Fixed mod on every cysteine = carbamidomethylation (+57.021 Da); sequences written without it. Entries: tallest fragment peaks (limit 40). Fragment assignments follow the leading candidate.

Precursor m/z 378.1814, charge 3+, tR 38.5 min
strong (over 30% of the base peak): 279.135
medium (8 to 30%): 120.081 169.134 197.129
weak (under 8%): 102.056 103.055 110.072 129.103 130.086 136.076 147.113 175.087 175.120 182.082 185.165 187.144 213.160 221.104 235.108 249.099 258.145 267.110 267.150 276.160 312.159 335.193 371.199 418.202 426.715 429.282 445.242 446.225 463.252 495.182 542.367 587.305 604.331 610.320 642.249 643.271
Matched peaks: y1 +K = 147.113, y2 +E = 276.160, y5 +QTV = 604.331, y6 2+ +H = 371.199, y1-H2O = 129.103, y1-NH3 = 130.086, y2-H2O = 258.145, y5-NH3 = 587.305, y7-H2O 2+ = 426.715, a2 = 235.108, imm. E = 102.056, imm. H = 110.072, imm. F = 120.081
Best match: DFEHQTVEK
Match confidence: 99%
Theoretical neutral mass: 1131.5197 Da
Intensity explained: 26%
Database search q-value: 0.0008
Order not fixed by the main ion series: D1-E3, Q5-V7

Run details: Recorded for this sample: organism: Gallus gallus; fraction: high-pH fraction 7. Protease for the digest: trypsin. Acquired on Q Exactive with HCD.